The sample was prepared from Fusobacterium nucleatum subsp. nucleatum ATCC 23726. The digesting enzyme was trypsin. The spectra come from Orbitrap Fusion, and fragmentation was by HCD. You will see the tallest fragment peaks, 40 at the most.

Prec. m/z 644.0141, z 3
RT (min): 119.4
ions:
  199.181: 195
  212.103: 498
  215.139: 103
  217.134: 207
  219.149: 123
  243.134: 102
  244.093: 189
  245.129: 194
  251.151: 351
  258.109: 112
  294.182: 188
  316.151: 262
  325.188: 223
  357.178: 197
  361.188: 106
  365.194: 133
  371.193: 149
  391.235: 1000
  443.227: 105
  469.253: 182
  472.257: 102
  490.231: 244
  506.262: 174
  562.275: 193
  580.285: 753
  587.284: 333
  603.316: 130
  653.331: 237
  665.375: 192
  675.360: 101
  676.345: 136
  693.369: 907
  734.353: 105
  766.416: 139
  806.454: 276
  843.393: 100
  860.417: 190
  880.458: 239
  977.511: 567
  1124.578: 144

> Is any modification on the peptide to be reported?
None to report.

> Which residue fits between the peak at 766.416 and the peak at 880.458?
Here the gap is 114.042, a match for asparagine (N) with its residue mass of 114.043.

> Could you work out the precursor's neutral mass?
Evaluating 3 × (m/z − 1.00728) gives 1929.020 Da.

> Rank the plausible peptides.
- LHNSQIIFPNIFDPFK (secure)

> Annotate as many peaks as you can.
212.103 internal PN
217.134 internal FP-28
245.129 internal FP
251.151 b2
294.182 y2
325.188 internal PNI
365.194 b3
391.235 y3
443.227 internal NSQI
472.257 internal IFPN
490.231 internal NIFD
506.262 y4
562.275 b5-18
580.285 b5
587.284 internal PNIFD
653.331 y5
665.375 a6
675.360 b6-18
676.345 b6-17
693.369 b6
766.416 y6
806.454 b7
880.458 y7
977.511 y8
1124.578 y9